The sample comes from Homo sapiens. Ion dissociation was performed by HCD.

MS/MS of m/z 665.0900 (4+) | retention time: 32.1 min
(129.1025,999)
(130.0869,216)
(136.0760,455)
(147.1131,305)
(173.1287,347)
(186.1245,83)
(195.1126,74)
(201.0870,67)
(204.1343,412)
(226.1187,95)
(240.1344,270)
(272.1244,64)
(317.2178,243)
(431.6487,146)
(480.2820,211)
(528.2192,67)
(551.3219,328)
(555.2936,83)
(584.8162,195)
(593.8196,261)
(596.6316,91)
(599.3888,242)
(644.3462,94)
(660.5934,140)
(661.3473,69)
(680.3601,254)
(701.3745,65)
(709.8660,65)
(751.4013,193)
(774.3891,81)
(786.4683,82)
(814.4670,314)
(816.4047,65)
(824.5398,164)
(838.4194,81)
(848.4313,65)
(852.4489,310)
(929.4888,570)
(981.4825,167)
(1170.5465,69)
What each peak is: {"129.1025": "y1-H2O", "130.0869": "y1-NH3", "136.0760": "immonium Y", "147.1131": "y1", "186.1245": "y2-H2O", "201.0870": "int AE", "204.1343": "y2", "272.1244": "int AEA", "317.2178": "y3", "480.2820": "y4", "551.3219": "y5", "555.2936": "y10^2+", "660.5934": "prec-H2O^4+", "680.3601": "y6", "751.4013": "y7", "852.4489": "y8", "981.4825": "y9"}
Top hit: FAPEEISAMVLTKMKETAEAYLGK - very likely
Chemical formula: C119H193N27O37S2; Theoretical neutral mass: 2656.3492 Da; Mass error: -6.9 ppm; Cleavages seen: 10 of 23; From protein: Endoplasmic reticulum chaperone BiP (HSPA5, P11021); Location: 140-163; Organism: Homo sapiens; Neutral mass: 2656.331 Da; Order not fixed by the main ion series: F1-M14